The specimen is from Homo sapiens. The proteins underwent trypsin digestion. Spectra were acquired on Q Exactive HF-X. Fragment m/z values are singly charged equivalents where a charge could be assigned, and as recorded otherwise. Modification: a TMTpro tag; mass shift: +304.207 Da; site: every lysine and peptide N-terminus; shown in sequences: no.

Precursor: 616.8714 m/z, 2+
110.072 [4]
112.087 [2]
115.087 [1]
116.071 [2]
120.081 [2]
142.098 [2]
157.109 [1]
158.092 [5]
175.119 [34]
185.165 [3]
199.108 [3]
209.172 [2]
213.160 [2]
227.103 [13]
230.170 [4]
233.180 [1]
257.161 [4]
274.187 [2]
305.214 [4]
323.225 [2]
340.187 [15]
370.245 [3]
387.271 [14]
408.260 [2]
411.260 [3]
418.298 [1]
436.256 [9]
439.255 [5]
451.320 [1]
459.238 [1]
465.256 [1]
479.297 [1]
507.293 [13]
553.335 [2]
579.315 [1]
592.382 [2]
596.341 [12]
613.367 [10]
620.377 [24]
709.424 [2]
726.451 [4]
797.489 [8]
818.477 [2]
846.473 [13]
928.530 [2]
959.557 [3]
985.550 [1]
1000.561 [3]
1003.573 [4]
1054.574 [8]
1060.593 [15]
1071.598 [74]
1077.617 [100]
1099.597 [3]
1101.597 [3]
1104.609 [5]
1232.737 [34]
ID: MALPELVR (firm, 99%)
PTMs: only the fixed ones; Chemical formula: C49[13C]7H98N12[15N]2O14S; Mass error: -0.1 ppm; Intensity explained: 46%; Backbone bonds with an ion: 6 of 7; Source protein: Ubiquitin carboxyl-terminal hydrolase 5 (USP5, P45974); Species: Homo sapiens; Measured neutral mass: 1231.728 Da
Fragment ions:
- 175.119: y1
- 274.187: y2
- 387.271: y3
- 613.367: y5
- 726.451: y6
- 797.489: y7
- 436.256: b1
- 507.293: b2
- 620.377: b3
- 846.473: b5
- 959.557: b6
- 157.109: y1-H2O
- 158.092: y1-NH3
- 257.161: y2-NH3
- 370.245: y3-NH3
- 596.341: y5-NH3
- 709.424: y6-NH3
- 408.260: a1
- 479.297: a2
- 592.382: a3
- 818.477: a5
- 1232.737: prec
- 340.187: int(LPE)
- 439.255: int(PELV)
- 112.087: immonium R-NH3
- 305.214: tag ion